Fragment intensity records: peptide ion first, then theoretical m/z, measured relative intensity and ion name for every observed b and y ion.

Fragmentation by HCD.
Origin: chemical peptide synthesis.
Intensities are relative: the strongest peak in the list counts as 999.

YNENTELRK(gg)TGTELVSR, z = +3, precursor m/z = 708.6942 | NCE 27
175.119 70 y1
278.114 340 b2
407.156 140 b3
474.303 70 y4
603.346 90 y5
630.855 100 y10^2+
682.334 70 b10^2+
687.397 260 y11^2+
751.918 270 y12^2+
761.415 280 y7
802.442 400 y13^2+
859.463 549 y14^2+
923.984 999 y15^2+
981.006 360 y16^2+

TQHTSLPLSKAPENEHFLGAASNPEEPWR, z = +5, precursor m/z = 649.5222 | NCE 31
175.119 220 y1
229.629 80 y3^2+
230.114 190 b2
361.198 70 y2
367.172 230 b3
383.198 60 b7^2+
407.198 989 y6^2+
458.251 999 y3
464.220 20 y7^2+
483.256 20 b9^2+
547.304 50 b10^2+
555.252 80 b5
582.822 170 b11^2+
587.294 889 y4
590.964 210 b16^3+
639.987 180 b17^3+
668.336 350 b6
677.681 80 b18^3+
695.870 20 b13^2+
696.688 330 b19^3+
716.336 509 y5
720.367 280 b20^3+
744.047 100 b21^3+
765.389 30 b7
773.057 40 b22^3+
811.072 40 b23^3+
813.389 789 y6
817.413 100 b15^2+
878.473 100 b8
885.942 70 b16^2+
886.437 70 b25^3+
927.432 30 y7
959.476 30 b17^2+
965.505 110 b9
1014.464 10 y8
1016.018 20 b18^2+
1044.529 40 b19^2+
1080.048 20 b20^2+
1093.600 40 b10

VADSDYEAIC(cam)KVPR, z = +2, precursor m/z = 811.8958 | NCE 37
171.113 310 b2
175.119 260 y1
272.172 679 y2
286.140 130 b3
371.240 210 y3
373.172 30 b4
422.247 50 y7^2+
486.768 30 y8^2+
488.199 100 b5
499.335 180 y4
568.300 50 y9^2+
625.814 30 y10^2+
659.366 719 y5
669.330 90 y11^2+
726.843 40 y12^2+
762.362 30 y13^2+
772.450 519 y6
843.487 999 y7
972.530 839 y8
1135.593 639 y9
1250.620 230 y10
1337.652 180 y11
1452.679 140 y12
1523.716 30 y13

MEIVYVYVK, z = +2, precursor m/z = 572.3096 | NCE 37
147.113 240 y1
246.181 240 y2
261.090 999 b2
374.174 120 b3
409.245 450 y3
473.243 20 b4
508.313 210 y4
671.376 350 y5
770.445 240 y6
883.529 170 y7
1012.571 60 y8

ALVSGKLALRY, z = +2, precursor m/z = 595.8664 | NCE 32
182.081 30 y1
185.128 519 b2
284.197 130 b3
338.182 30 y2
371.229 40 b4
382.245 40 y6^2+
410.756 70 y7^2+
451.266 60 y3
454.272 400 y8^2+
503.806 649 y9^2+
505.329 60 b10^2+
522.303 230 y4
556.345 30 b6
560.348 130 y10^2+
635.388 350 y5
669.429 50 b7
740.466 10 b8
763.482 100 y6
820.504 380 y7
907.536 999 y8
1006.604 420 y9

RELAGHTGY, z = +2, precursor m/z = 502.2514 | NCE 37
182.081 170 y1
239.103 140 y2
286.151 30 b2
332.680 410 b6^2+
340.150 50 y3
383.204 200 b7^2+
399.235 30 b3
411.714 200 b8^2+
470.272 90 b4
477.209 10 y4
527.294 999 b5
664.353 280 b6
822.422 10 b8

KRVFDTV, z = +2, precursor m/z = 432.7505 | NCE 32
118.086 410 y1
219.134 310 y2
285.203 80 b2
323.687 270 b5^2+
374.211 140 b6^2+
384.272 50 b3
531.340 260 b4
646.367 999 b5
736.399 40 y6
747.415 310 b6

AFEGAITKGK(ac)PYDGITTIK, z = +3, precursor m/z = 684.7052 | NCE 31
147.113 430 y1
219.113 819 b2
260.197 250 y2
348.155 80 b3
361.245 80 y3
405.177 70 b4
462.292 90 y4
476.214 100 b5
504.274 230 y9^2+
632.398 390 y6
681.885 250 y12^2+
732.409 400 y13^2+
747.425 649 y7
788.951 250 y14^2+
824.469 70 y15^2+
852.980 729 y16^2+
910.488 140 y8
917.501 709 y17^2+
1007.541 999 y9
1045.568 80 b10
1177.646 80 y10
1234.668 430 y11

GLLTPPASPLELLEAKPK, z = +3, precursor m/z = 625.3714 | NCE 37
147.113 100 y1
171.113 679 b2
244.166 999 y2
284.197 320 b3
343.216 30 y6^2+
372.261 110 y3
385.245 220 b4
443.298 210 y4
464.279 40 y8^2+
569.348 80 y10^2+
572.340 230 y5
612.864 80 y11^2+
648.382 20 y12^2+
685.424 190 y6
696.909 200 y13^2+
737.419 30 b8
745.435 739 y14^2+
795.959 10 y15^2+
798.508 100 y7
927.551 80 y8
1040.635 30 y9
1137.688 180 y10
1224.720 70 y11
1295.757 50 y12
1392.810 130 y13

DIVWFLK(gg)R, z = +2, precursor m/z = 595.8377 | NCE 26
175.119 60 y1
229.118 549 b2
328.187 270 b3
417.257 90 y2
432.248 170 y5^2+
481.782 260 y6^2+
514.266 90 b4
530.341 220 y3
538.324 10 y7^2+
661.334 40 b5
677.409 659 y4
863.489 999 y5
962.557 310 y6
1016.556 10 b7

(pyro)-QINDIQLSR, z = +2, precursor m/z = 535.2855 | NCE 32
175.119 300 y1
225.123 120 b2
262.151 440 y2
339.166 280 b3
375.235 579 y3
454.193 659 b4
503.294 999 y4
567.277 90 b5
616.378 410 y5
731.405 270 y6
845.448 60 y7

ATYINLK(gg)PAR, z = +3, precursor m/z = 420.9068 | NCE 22
172.108 70 y3^2+
173.092 200 b2
175.119 60 y1
246.156 20 y2
293.177 80 y4^2+
336.155 30 b3
343.209 999 y3
349.719 50 y5^2+
406.741 150 y6^2+
449.239 40 b4
459.756 30 b7^2+
463.283 170 y7^2+
544.814 460 y8^2+
563.282 30 b5
585.347 190 y4
595.338 140 y9^2+
676.366 60 b6
698.431 90 y5
812.474 270 y6
925.558 40 y7

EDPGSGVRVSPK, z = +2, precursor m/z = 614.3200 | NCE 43
147.113 200 y1
244.166 519 y2
245.077 90 b2
331.198 120 y3
415.248 30 y8^2+
443.759 60 y9^2+
492.285 599 y10^2+
586.367 60 y5
685.436 40 y6
742.457 220 y7
829.489 340 y8
886.510 999 y9
983.563 330 y10

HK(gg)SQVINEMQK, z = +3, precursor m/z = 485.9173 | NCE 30
147.113 100 y1
275.171 120 y2
298.151 60 b4^2+
347.685 160 b5^2+
380.204 130 b2
406.212 200 y3
461.249 30 b7^2+
467.236 40 b3
525.770 30 b8^2+
535.254 160 y4
595.295 210 b4
649.297 999 y5
694.363 579 b5
762.381 549 y6
807.447 50 b6
861.450 60 y7
1050.533 20 b8